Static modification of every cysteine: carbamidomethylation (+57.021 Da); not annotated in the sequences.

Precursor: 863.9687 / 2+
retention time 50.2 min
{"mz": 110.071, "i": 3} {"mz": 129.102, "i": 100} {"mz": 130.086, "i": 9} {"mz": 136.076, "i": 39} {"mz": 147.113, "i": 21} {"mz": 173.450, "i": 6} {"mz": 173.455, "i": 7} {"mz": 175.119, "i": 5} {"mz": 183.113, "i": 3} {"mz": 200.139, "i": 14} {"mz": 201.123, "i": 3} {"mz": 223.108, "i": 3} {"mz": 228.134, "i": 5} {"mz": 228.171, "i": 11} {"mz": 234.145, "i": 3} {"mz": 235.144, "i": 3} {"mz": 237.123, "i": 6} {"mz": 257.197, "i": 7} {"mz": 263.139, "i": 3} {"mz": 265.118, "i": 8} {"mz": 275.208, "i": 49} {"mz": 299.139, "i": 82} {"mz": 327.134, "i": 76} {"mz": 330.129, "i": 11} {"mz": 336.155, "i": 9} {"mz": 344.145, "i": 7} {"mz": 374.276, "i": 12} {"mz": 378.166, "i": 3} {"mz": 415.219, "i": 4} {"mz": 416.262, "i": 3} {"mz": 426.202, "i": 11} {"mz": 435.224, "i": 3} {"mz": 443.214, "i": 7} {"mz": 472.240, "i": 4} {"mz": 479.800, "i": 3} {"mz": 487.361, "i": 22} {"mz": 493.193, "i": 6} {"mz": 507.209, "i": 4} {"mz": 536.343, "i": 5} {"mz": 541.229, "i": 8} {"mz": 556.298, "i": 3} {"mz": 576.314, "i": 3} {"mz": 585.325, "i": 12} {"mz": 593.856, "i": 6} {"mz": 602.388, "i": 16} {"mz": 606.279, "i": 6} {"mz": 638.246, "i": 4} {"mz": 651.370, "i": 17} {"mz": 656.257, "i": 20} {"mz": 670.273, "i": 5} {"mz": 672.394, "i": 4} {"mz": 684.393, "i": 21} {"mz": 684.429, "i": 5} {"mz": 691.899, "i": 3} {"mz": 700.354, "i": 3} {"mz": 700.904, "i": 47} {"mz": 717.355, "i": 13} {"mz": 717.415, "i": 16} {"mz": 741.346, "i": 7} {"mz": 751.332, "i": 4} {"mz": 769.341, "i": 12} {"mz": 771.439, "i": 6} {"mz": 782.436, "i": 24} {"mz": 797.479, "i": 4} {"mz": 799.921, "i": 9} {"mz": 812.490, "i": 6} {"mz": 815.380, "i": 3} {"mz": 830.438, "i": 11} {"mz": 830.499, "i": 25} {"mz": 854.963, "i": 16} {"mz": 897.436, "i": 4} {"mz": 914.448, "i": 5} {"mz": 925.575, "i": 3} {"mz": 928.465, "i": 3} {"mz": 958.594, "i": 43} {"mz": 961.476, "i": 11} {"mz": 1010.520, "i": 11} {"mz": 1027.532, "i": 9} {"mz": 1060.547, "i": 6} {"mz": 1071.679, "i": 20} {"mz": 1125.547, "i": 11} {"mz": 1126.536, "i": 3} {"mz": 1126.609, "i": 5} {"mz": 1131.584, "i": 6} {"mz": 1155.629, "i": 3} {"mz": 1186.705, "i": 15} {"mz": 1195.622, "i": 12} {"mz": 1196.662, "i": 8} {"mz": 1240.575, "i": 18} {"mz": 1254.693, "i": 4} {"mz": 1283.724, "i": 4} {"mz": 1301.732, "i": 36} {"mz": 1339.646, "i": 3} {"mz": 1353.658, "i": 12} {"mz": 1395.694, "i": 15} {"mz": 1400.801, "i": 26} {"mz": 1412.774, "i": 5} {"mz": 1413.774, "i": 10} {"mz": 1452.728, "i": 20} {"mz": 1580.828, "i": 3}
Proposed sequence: YYVDDIKIDDIVKK
Certainty: near certain, 99%
Close rivals: none in contention
Modified residues: none; Theoretical neutral mass: 1725.9189 Da; Precursor error: +2.3 ppm; Matched intensity: 75%; Cleavages seen: 13 of 13; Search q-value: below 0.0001; Protein: Carboxy-terminal-processing protease (prc2, A0AA86DYI4); Neutral mass: 1725.923 Da
Labelled peaks: 147.113 y1 | 275.208 y2 | 374.276 y3 | 487.361 y4 | 602.388 y5 | 717.415 y6 | 830.499 y7 | 958.594 y8 | 479.800 y8++ | 1071.679 y9 | 536.343 y9++ | 1186.705 y10 | 593.856 y10++ | 1301.732 y11 | 651.370 y11++ | 1400.801 y12 | 700.904 y12++ | 782.436 y13++ | 327.134 b2 | 426.202 b3 | 541.229 b4 | 656.257 b5 | 769.341 b6 | 897.436 b7 | 1010.520 b8 | 1125.547 b9 | 1240.575 b10 | 1353.658 b11 | 1452.728 b12 | 1580.828 b13 | 129.102 y1-H2O | 130.086 y1-NH3 | 257.197 y2-H2O | 812.490 y7-H2O | 1283.724 y11-H2O | 691.899 y12-H2O++ | 638.246 b5-H2O | 751.332 b6-H2O | 299.139 a2 | 741.346 a6 | 854.963 precursor-H2O++ | 228.171 int VK | 235.144 int YV-CO | 263.139 int YV | 330.129 int VDD | 344.145 int DDI | 378.166 int YVD | 443.214 int VDDI | 472.240 int DDIK | 493.193 int YVDD | 136.076 immonium Y

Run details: The study's record names Sulfurospirillum multivorans and Sulfurospirillum cavolei NBRC 109482. The sample: material: cells; extract: crude extract, short SDS gel cleanup. Proteolysis: trypsin. Fragmentation was carried out by HCD, with Orbitrap Fusion as the instrument.